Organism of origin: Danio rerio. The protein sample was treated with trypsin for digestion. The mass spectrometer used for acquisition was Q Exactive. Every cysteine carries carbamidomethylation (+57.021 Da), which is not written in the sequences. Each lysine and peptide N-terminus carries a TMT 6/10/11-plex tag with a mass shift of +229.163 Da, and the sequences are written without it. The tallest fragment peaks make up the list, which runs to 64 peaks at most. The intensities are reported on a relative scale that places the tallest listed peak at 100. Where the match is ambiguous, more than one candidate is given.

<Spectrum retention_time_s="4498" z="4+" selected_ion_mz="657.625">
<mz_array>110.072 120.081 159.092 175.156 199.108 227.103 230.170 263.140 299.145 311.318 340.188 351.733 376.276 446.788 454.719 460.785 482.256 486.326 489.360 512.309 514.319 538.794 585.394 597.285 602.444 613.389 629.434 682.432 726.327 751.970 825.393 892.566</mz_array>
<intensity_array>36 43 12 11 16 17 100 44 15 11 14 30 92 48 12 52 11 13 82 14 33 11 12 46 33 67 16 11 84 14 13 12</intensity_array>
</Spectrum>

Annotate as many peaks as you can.
376.28 [y1 +K], 489.36 [y2 +I], 602.44 [y3 +L], 629.43 [y7 2+], 482.26 [b2 +HD], 597.29 [b3 +D], 299.15 [b3 2+], 726.33 [b4 +E], 825.39 [b5 +V], 454.72 [b6-H2O 2+], 585.39 [int(KLN)], 110.07 [H immonium], 230.17 [intact tag]

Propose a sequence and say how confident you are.
1. HDDEVTVTEDKLNALIK (confidence 99%)

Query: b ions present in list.
b2, b3, b4 and b5.